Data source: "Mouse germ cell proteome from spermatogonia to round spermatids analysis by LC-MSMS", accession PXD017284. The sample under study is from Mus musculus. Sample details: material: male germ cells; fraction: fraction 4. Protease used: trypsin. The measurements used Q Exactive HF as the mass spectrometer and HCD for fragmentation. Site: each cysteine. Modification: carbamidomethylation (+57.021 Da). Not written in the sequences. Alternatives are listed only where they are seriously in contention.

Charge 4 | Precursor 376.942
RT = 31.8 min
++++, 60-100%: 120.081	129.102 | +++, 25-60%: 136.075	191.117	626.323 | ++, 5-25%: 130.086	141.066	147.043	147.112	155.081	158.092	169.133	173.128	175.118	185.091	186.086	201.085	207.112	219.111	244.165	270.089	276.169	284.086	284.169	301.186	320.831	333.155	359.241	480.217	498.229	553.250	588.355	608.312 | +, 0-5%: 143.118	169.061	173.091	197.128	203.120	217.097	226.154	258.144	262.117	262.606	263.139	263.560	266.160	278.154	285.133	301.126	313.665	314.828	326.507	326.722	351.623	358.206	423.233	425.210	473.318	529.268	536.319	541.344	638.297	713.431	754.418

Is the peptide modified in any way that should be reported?
None to report.

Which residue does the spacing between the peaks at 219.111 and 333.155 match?
The spacing comes out at 114.044. That corresponds to asparagine (N), residue mass 114.043.

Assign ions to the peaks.
120.081 is imm(F), 129.102 is y1-H2O, 130.086 is y1-NH3, 147.112 is y1, 191.117 is a2, 219.111 is b2, 266.160 is y2-H2O, 284.169 is y2, 313.665 is y6++, 333.155 is b3, 480.217 is int. PGSTH, 529.268 is y5, 608.312 is y6-H2O, 626.323 is y6, 754.418 is y7

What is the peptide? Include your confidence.
1) AFNAEAFKPGSTHK (99%)

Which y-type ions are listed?
y1, y2, y5, y6 and y7.

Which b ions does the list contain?
b2 and b3.

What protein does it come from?
Protein RRP5 homolog (Pdcd11, Q6NS46), residues 405 to 418.